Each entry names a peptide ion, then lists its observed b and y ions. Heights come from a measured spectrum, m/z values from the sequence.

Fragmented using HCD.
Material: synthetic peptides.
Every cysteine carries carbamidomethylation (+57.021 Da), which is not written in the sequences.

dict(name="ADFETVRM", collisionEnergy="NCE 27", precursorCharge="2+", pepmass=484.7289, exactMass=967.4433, peaks=[
    (150.058,21,"y1"),
    (187.071,27,"b2"),
    (306.159,11,"y2"),
    (334.140,10,"b3"),
    (391.697,22,"y6(2+)"),
    (405.228,17,"y3"),
    (410.203,1,"b7(2+)"),
    (463.182,3,"b4"),
    (506.276,100,"y4"),
    (564.230,1,"b5"),
    (635.318,78,"y5"),
    (782.387,67,"y6"),
    (897.413,18,"y7")
])

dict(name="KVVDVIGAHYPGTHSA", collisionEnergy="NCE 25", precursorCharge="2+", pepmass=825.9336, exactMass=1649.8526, peaks=[
    (177.087,2,"y2"),
    (228.171,5,"b2"),
    (314.146,18,"y3"),
    (327.239,12,"b3"),
    (415.194,5,"y4"),
    (442.266,24,"b4"),
    (472.215,5,"y5"),
    (541.334,30,"b5"),
    (569.268,100,"y6"),
    (605.304,5,"y12(2+)"),
    (654.419,35,"b6"),
    (662.818,4,"y13(2+)"),
    (669.364,3,"b13(2+)"),
    (711.440,7,"b7"),
    (712.352,43,"y14(2+)"),
    (732.331,32,"y7"),
    (737.894,54,"b14(2+)"),
    (761.886,22,"y15(2+)"),
    (781.410,40,"b15(2+)"),
    (782.477,19,"b8"),
    (869.390,21,"y8"),
    (919.536,22,"b9"),
    (940.427,9,"y9"),
    (997.449,51,"y10"),
    (1082.599,47,"b10"),
    (1110.533,35,"y11"),
    (1209.601,11,"y12"),
    (1236.674,2,"b12"),
    (1324.628,9,"y13"),
    (1337.721,5,"b13"),
    (1423.696,6,"y14")
])

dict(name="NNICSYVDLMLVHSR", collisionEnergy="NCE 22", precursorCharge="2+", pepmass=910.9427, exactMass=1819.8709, peaks=[
    (229.093,26,"b2"),
    (262.151,31,"y2"),
    (342.177,73,"b3"),
    (399.210,100,"y3"),
    (498.278,35,"y4"),
    (611.362,31,"y5"),
    (742.403,31,"y6"),
    (796.900,39,"y13(2+)"),
    (970.514,37,"y8"),
    (1069.582,72,"y9"),
    (1319.678,32,"y11"),
    (1323.607,26,"b11"),
    (1479.708,89,"y12")
])

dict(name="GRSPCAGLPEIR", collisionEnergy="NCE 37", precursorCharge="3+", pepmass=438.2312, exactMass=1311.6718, peaks=[
    (175.119,29,"y1"),
    (214.130,5,"b2"),
    (257.653,28,"y4(2+)"),
    (288.203,61,"y2"),
    (301.162,9,"b3"),
    (315.145,1,"b6(2+)"),
    (417.246,18,"y3"),
    (514.298,100,"y4"),
    (558.245,7,"b5"),
    (627.382,3,"y5"),
    (629.282,4,"b6"),
    (684.404,12,"y6"),
    (686.304,67,"b7"),
    (755.441,7,"y7"),
    (799.388,3,"b8")
])

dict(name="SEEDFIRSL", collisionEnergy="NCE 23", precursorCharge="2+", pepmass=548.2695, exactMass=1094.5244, peaks=[
    (132.102,4,"y1"),
    (217.082,100,"b2"),
    (219.134,14,"y2"),
    (346.124,17,"b3"),
    (375.235,38,"y3"),
    (440.232,2,"y7(2+)"),
    (461.151,12,"b4"),
    (488.319,22,"y4"),
    (608.220,7,"b5"),
    (635.388,14,"y5"),
    (721.304,2,"b6"),
    (750.414,22,"y6"),
    (877.405,3,"b7"),
    (879.457,35,"y7")
])

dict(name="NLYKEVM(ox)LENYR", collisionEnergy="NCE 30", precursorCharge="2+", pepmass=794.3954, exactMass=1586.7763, peaks=[
    (175.119,14,"y1"),
    (228.134,94,"b2"),
    (338.182,8,"y2"),
    (391.198,62,"b3"),
    (452.225,26,"y3"),
    (519.293,5,"b4"),
    (581.268,21,"y4"),
    (599.300,60,"y9(2+)"),
    (648.335,33,"b5"),
    (680.832,85,"y10(2+)"),
    (694.352,32,"y5"),
    (737.374,15,"y11(2+)"),
    (747.404,15,"b6"),
    (841.387,47,"y6"),
    (894.439,2,"b7"),
    (940.456,59,"y7"),
    (1069.498,100,"y8"),
    (1136.566,3,"b9"),
    (1197.593,57,"y9"),
    (1360.657,35,"y10")
])

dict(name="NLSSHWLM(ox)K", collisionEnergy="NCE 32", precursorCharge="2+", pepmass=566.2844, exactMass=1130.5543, peaks=[
    (147.113,21,"y1"),
    (228.134,59,"b2"),
    (294.148,27,"y2"),
    (297.159,6,"y4(2+)"),
    (315.166,9,"b3"),
    (365.689,9,"y5(2+)"),
    (407.232,19,"y3"),
    (409.205,7,"y6(2+)"),
    (452.721,34,"y7(2+)"),
    (509.263,25,"y8(2+)"),
    (539.257,10,"b5"),
    (593.312,32,"y4"),
    (725.337,14,"b6"),
    (730.370,21,"y5"),
    (817.403,28,"y6"),
    (838.421,14,"b7"),
    (904.435,100,"y7"),
    (985.456,6,"b8"),
    (1017.519,3,"y8")
])

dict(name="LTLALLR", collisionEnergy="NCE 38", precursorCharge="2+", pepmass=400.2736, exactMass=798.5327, peaks=[
    (175.119,65,"y1"),
    (215.139,22,"b2"),
    (401.287,26,"y3"),
    (472.324,100,"y4"),
    (585.408,81,"y5"),
    (686.456,65,"y6")
])

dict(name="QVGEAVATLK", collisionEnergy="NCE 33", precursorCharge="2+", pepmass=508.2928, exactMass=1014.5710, peaks=[
    (147.113,25,"y1"),
    (228.134,12,"b2"),
    (260.197,21,"y2"),
    (266.179,1,"y5(2+)"),
    (285.156,2,"b3"),
    (361.245,28,"y3"),
    (432.282,49,"y4"),
    (485.235,1,"b5"),
    (531.350,32,"y5"),
    (602.387,75,"y6"),
    (655.341,1,"b7"),
    (731.430,9,"y7"),
    (788.451,100,"y8"),
    (869.473,1,"b9"),
    (887.520,7,"y9")
])

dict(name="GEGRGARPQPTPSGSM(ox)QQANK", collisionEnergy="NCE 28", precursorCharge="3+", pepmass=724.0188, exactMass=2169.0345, peaks=[
    (147.113,21,"y1"),
    (261.156,41,"y2"),
    (332.193,37,"y3"),
    (455.236,7,"b9(2+)"),
    (532.245,10,"y10(2+)"),
    (554.286,22,"b11(2+)"),
    (631.296,12,"y12(2+)"),
    (674.839,15,"b14(2+)"),
    (718.355,100,"b15(2+)"),
    (791.873,38,"b16(2+)"),
    (855.902,27,"b17(2+)"),
    (919.932,47,"b18(2+)"),
    (955.450,50,"b19(2+)"),
    (1012.472,25,"b20(2+)"),
    (1063.484,16,"y10")
])